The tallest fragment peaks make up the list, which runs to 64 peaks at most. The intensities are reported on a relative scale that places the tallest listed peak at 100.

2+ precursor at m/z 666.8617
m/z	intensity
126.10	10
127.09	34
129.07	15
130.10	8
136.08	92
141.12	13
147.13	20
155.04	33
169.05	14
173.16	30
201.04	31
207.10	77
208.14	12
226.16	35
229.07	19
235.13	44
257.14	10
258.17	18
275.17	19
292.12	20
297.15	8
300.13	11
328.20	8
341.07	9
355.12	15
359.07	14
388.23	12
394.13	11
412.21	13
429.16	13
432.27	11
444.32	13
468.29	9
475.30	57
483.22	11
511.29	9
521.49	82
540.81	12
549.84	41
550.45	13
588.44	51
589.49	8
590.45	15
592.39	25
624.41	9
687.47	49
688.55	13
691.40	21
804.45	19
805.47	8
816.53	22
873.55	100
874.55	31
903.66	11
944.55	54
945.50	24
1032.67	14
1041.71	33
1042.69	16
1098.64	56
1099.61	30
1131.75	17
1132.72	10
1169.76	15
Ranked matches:
* YAGPAGEVLSLQK, 99%
Mods: none | Elemental formula: C60H97N15O19 | Share of listed intensity explained: 56% | Protein: Peptidase S74 domain-containing protein (Ccel_1515, B8I241) | Protein positions: 207-219 | Order not fixed by the main ion series: none
Fragment ions:
147.13  y1
207.10  a2
235.13  b2
257.14  y2-H2O
258.17  y2-NH3
275.17  y2
292.12  b3
388.23  y3
432.27  a5
475.30  y4
521.49  y10++
549.84  y11++
588.44  y5
589.49  y5 iso1
687.47  y6
688.55  y6 iso1
816.53  y7
873.55  y8
874.55  y8 iso1
944.55  y9
1041.71  y10
1042.69  y10 iso1
1098.64  y11
1099.61  y11 iso1
1169.76  y12

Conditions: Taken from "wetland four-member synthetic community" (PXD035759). Conditions of this sample: organism: Ruminiclostridium cellulolyticum + Desulfovibrio vulgaris + Methanospirillum hungatei + Methanosaeta concilii; strain: H10 + Hildenborough + JF-1 + GP6; material: cells (quad-culture cell pellet); medium: modified VM medium with 10 g/L cellulose. The sample was digested using trypsin. Acquisition: HCD on LTQ Orbitrap Elite. Fragment masses are of low resolution, good to about 0.5 m/z.